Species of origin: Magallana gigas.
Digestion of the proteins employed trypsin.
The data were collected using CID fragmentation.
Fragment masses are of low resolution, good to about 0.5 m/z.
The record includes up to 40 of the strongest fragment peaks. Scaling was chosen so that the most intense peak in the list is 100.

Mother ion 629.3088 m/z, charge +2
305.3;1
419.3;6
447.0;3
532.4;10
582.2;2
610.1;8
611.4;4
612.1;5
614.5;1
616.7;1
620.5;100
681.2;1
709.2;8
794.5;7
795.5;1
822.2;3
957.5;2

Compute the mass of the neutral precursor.
1256.603 Da [(m/z − 1.00728) × 2].

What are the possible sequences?
QGDYYVLNGTK
Assignment confidence: firm, 99%
Could also be: none found

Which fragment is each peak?
419.3 y4, 532.4 y5, 794.5 y7, 957.5 y8, 447.0 b4-17, 610.1 b5-17, 709.2 b6-17, 620.5 parent-18(2+), 795.5 y7 iso1

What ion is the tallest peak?
Ion: parent-18(2+). m/z: 620.5. Corresponds to the whole peptide after loss of water.

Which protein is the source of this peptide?
Isovaleryl-CoA dehydrogenase, mitochondrial (CGI_10020389, K1R8B2), residues 181 to 191; it is shared, with other genes numbering 4.